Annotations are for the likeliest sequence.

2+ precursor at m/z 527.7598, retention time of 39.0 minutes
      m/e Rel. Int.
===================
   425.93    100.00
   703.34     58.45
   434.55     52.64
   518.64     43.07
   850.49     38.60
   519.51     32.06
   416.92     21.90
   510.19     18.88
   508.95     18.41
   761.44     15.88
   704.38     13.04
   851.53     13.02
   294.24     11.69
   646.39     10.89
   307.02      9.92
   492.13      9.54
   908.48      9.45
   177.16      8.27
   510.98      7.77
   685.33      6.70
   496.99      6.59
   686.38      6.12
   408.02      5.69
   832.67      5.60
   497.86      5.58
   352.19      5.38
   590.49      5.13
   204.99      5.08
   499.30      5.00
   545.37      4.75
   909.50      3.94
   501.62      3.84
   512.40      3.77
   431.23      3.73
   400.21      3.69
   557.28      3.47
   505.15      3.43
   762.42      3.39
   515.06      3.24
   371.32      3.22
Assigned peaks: 294.24 is y2 +FK | 431.23 is y3 +H | 545.37 is y4 +N | 646.39 is y5 +T | 703.34 is y6 +G | 850.49 is y7 +F | 425.93 is y7++ | 499.30 is y8++ +F | 352.19 is b3 +GFF | 510.19 is b5 +GT | 761.44 is b7 +NH | 908.48 is b8 +F | 685.33 is y6-H2O | 416.92 is y7-H2O++ | 177.16 is a2 | 518.64 is prec-H2O++ | 704.38 is y6 M+1 | 762.42 is b7 M+1 | 851.53 is y7 M+1 | 909.50 is b8 M+1
Matches:
1. GFFGTNHFK (confidence 99%)
Mods: none | Calculated mass: 1053.5032 Da | Bond coverage: 8 of 8 | Measured neutral mass: 1053.505 Da

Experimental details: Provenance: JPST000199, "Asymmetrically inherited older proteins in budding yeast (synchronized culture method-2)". Sample species: Saccharomyces cerevisiae. The study seeks yeast proteins whose older copies are preferentially retained by mother cells at division, which may contribute to replicative aging. Virgin G1 cells were grown through one synchronized cycle while newly synthesized proteins were labelled with stable-isotope amino acids; mother and daughter cells were then separated and their proteomes analysed in three datasets, each fractionated. Sample details: run type: fraction series; material: mother cells; time: one synchronized cell cycle from virgin G1 cells; fraction: 23. Digestion protease: trypsin. The mass spectrometer used for acquisition was LTQ Orbitrap. Fragment masses are of low resolution, good to about 0.5 m/z.